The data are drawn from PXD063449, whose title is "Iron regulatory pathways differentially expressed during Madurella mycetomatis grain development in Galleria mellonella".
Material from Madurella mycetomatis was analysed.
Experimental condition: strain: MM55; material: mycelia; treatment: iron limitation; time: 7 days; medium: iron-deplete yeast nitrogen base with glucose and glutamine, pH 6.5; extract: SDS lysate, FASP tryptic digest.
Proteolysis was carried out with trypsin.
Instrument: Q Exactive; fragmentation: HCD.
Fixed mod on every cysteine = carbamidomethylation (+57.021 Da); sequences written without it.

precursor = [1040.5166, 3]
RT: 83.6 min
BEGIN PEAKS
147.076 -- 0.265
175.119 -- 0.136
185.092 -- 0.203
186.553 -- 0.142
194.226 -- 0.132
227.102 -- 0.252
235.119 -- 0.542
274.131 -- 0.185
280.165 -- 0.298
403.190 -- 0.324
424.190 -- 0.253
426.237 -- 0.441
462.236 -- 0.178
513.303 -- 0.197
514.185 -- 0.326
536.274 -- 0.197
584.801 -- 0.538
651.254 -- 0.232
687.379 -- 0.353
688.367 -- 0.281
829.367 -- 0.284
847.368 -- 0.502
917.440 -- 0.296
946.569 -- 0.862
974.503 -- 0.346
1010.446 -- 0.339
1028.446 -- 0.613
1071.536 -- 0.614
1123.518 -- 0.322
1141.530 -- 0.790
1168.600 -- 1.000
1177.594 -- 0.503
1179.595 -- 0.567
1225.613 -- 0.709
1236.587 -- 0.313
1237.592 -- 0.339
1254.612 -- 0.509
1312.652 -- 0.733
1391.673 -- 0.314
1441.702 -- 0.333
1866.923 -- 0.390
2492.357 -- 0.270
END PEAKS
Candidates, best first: {"HPWDDITYLLPSLQQSGPPGTEGRVEVQ": "90%"}
Modified residues: none
Chemical formula: C139H211N37O45
Calculated monoisotopic mass: 3118.5360 Da
Share of listed intensity explained: 58%
Bond coverage: 11 of 27
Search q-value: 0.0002
Protein match: ATP citrate synthase (MMYC01_202379, A0A175W850)
Residues: 636-663
Species: Madurella mycetomatis
Precursor neutral mass: 3118.528 Da
Cleavage: one end was not made by the enzyme
Peaks accounted for: 1168.600 [y11+], 1141.530 [b9+], 1312.652 [y13+], 1225.613 [y12+], 1071.536 [y10+], 1028.446 [b8+], 235.119 [b2+], 584.801 [y11++], 1254.612 [b10+], 847.368 [b7-H2O+], 426.237 [PSLQ internal], 687.379 [y6+], 1010.446 [b8-H2O+], 403.190 [b3-H2O+], 1123.518 [b9-H2O+], 147.076 [y1+], 424.190 [b7-H2O++], 651.254 [b5+], 185.092 [PS internal], 536.274 [y10++]